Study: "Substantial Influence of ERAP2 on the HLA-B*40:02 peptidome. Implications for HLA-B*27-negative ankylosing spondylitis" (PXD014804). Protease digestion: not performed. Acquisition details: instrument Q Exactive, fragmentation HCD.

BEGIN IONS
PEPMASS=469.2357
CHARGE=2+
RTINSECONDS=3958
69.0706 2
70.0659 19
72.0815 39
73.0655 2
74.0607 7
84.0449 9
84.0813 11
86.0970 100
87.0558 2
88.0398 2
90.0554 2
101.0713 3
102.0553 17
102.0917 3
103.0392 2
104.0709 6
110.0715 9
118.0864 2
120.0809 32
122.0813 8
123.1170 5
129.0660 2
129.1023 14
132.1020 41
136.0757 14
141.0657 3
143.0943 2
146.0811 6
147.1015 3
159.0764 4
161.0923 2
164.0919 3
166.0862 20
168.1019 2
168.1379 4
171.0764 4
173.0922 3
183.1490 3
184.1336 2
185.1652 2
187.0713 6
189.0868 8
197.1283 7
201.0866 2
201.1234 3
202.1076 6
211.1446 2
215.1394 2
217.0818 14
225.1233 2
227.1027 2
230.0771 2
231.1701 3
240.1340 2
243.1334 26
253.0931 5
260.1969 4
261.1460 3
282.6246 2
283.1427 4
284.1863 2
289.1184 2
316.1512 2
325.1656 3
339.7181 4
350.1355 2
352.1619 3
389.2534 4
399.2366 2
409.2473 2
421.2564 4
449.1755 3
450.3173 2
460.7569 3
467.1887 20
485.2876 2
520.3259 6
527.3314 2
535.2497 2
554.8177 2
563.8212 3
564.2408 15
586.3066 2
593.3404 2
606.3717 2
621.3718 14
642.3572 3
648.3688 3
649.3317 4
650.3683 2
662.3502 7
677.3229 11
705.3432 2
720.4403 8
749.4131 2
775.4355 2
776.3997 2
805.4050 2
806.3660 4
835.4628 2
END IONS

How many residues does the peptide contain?
It contains 8 residues.

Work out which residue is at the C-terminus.
Leucine or isoleucine [L/I].

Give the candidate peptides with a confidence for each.
HDVDPIEL
Chance of being right: 0.98

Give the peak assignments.
70.0659  imm. P
72.0815  imm. V
84.0449  imm. E-H2O
86.0970  imm. L/I
88.0398  imm. D
102.0553  imm. E
110.0715  imm. H
132.1020  y1
183.1490  internal PI-CO
211.1446  internal PI
243.1334  y2-H2O
253.0931  b2
261.1460  y2
282.6246  b5++
352.1619  b3
449.1755  b4-H2O
467.1887  b4
564.2408  b5
586.3066  y5
649.3317  a6
677.3229  b6
806.3660  b7

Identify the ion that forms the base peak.
The peak at m/z 86.0970 is the ion imm. L/I, which here means the immonium ion of leucine or isoleucine.